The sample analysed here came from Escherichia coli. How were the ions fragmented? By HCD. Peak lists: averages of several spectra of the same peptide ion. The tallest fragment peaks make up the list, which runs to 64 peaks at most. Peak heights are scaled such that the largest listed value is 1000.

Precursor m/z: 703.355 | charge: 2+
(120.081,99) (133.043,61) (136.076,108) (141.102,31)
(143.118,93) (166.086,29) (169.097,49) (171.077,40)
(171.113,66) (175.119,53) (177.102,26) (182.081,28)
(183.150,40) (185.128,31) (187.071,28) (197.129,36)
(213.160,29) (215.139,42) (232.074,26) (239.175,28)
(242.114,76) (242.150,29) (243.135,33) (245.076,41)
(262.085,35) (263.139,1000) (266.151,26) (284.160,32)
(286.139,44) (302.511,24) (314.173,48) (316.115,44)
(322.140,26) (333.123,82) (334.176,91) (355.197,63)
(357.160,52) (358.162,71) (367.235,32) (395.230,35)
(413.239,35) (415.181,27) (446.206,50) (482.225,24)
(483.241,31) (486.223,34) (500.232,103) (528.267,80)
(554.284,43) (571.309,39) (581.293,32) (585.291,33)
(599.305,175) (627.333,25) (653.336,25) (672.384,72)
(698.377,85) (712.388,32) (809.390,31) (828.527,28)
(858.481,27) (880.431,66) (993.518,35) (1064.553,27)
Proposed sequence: VADELAVITC(+57.02)APF, very strong, 99%
PTMs: carbamidomethylation on C10
Theoretical neutral mass: 1404.6959 Da
Matched intensity: 66%
Backbone bonds with an ion: 9 of 12
From protein: Fumarate hydratase class II (fumC, P05042)
Position in protein: 246-258
Taxon: Escherichia coli
Order not fixed by the main ion series: V1-A2, I8-C10
Identified fragments: 120.081 -> imm. F, 133.043 -> imm. C(cam), 141.102 -> internal AP-28, 143.118 -> a2, 166.086 -> y1, 169.097 -> internal AP, 171.113 -> b2, 185.128 -> internal LA, 187.071 -> internal AD, 197.129 -> internal IT-18, 213.160 -> internal VI, 215.139 -> internal IT, 232.074 -> internal C(+57.02)A, 243.135 -> internal EL, 245.076 -> internal DE, 262.085 -> internal TC(+57.02), 263.139 -> y2, 286.139 -> b3, 314.173 -> internal ELA, 316.115 -> internal ADE, 333.123 -> internal TC(+57.02)A, 334.176 -> y3, 358.162 -> internal DEL, 413.239 -> internal ELAV, 415.181 -> b4, 446.206 -> internal ITC(+57.02)A, 528.267 -> b5, 571.309 -> a6, 581.293 -> b6-18, 599.305 -> b6, 698.377 -> b7